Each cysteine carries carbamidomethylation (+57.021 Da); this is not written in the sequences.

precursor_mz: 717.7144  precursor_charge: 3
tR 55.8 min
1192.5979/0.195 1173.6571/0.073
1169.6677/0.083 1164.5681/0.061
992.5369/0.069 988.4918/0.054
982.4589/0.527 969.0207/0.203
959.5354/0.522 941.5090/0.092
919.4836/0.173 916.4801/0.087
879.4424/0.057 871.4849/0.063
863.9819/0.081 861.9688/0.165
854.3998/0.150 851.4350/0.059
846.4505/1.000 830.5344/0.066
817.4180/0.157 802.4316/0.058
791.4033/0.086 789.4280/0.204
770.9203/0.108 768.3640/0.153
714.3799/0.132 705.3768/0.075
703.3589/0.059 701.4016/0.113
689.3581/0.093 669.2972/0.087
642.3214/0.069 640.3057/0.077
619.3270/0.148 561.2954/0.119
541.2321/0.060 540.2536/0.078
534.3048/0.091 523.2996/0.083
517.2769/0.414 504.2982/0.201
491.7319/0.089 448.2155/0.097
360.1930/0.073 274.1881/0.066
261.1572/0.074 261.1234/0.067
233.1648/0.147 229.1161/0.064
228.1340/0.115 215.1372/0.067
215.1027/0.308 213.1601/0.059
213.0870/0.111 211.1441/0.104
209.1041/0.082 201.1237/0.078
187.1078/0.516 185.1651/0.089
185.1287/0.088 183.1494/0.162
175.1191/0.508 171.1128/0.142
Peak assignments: y1+ +R = 175.12 | y2+ +V = 274.19 | y4+ +MV = 504.30 | y5+ +D = 619.33 | y7+ +GL = 789.43 | y8+ +G = 846.45 | y9+ +I = 959.54 | y11+ +PL = 1169.67 | y16++ = 861.97 | y17++ +D = 919.48 | y18++ +V = 969.02 | b2+ +DV = 215.10 | b6+ = 642.32 | b8+ +PD = 854.40 | b9+ +Q = 982.46 | b9++ = 491.73 | b11+ +PL = 1192.60 | a2+ = 187.11 | internal IG = 171.11 | internal PL-CO = 183.15 | internal LD-CO = 201.12 | internal PL = 211.14 | internal PD = 213.09 | internal IGG = 228.13 | internal LD = 229.12
Peptide call: DVVDGRPDQPLIGGLDMVVR
Estimated probability: 0.99
Calculated mass: 2150.1154 Da
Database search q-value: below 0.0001
Protein: Pyridoxal 5'-phosphate synthase subunit PdxT (pdxT, Q0RNV0)
Residues: 90-109
Taxon: Frankia alni
Precursor neutral mass: 2150.121 Da
Residues the ladder does not order: D1-V2, G5-R6, P7-D8, P10-L11, G14-L15, M17-V18

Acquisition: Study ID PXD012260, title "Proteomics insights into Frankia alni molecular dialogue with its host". The sample material stems from Frankia alni ACN14a. Recorded for this sample: strain: ACN14a. enzyme=trypsin. Acquisition instrument: Q Exactive.